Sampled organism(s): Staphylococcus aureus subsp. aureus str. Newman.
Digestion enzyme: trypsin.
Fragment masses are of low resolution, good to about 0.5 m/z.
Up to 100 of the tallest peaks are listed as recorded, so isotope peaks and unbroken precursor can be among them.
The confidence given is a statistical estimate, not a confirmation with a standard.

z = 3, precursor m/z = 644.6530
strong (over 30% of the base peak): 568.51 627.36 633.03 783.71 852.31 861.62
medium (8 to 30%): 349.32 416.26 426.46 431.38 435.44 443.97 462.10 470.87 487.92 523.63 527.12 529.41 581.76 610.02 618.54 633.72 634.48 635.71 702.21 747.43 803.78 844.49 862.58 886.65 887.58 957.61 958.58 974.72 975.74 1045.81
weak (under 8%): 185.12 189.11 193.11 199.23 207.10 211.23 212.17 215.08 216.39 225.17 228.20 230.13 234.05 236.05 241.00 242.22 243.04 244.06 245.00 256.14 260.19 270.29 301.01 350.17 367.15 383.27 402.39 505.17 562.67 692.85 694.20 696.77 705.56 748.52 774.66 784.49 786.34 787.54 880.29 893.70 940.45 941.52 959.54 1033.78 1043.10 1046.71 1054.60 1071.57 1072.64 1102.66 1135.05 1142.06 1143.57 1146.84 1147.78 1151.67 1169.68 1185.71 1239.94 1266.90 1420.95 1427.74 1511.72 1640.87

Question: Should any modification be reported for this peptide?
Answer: No, nothing to report.

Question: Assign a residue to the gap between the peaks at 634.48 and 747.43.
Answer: The residue mass of leucine or isoleucine (L/I) is 113.08, which matches the gap of 112.95.

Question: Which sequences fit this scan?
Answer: NDHYGAQTALNLEETKK (99%)

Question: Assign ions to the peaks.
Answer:
b2 230.13
b3-18 or y9^3 349.32
b3 367.15
y7^2 431.38
b8-18^2 435.44
b9-18^2 470.87
y8^2 487.92
y9^2 523.63
y15^3 568.51
y5 634.48
y13^2 702.21
b13-18^2 705.56
y6 747.43
y6 iso1 748.52
y14-18^2 774.66
y14^2 783.71
b7 786.34
y7-17 844.49
y15^2 852.31
y7 861.62
y7 iso1 862.58
b16^2 893.70
b9-18 940.45
b9-17 941.52
y8-17 957.61
b9 958.58
b9 iso1 959.54
y8 974.72
y8 iso1 975.74
y9 1045.81
y9 iso1 1046.71
b10 1071.57
b10 iso1 1072.64
y10 1146.84
y10 iso1 1147.78
b11 1185.71
b13 1427.74

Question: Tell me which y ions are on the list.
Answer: y5, y6, y7, y8, y9, y10, y13, y14 and y15.

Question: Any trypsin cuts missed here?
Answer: 1, located after K16.

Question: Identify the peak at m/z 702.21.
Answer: m/z 702.21, ion y13^2, the last 13 residues (GAQTALNLEETKK), charge 2+.